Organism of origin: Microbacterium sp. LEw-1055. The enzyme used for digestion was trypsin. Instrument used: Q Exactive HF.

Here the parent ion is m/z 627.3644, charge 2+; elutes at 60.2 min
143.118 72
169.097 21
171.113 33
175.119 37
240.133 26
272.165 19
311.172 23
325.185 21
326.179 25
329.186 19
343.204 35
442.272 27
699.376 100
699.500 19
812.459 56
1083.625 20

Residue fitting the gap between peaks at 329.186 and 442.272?
With a residue mass of 113.084, leucine or isoleucine (L/I) matches the gap of 113.086.

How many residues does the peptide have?
It has 13 residues.

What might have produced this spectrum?
1. AVSALIAGEVPAR, 0.99

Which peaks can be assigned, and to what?
  699.376 y(7)
  143.118 a(2)
  812.459 b(9)
  175.119 y(1)
  343.204 y(3)
  171.113 b(2)
  442.272 b(5)
  240.133 b(3)-18
  326.179 y(3)-17
  311.172 b(4)-18
  169.097 internal PA
  1083.625 y(11)
  329.186 b(4)

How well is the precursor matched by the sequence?
Using the theoretical m/z of 627.3642, one obtains an error of +0.2 ppm.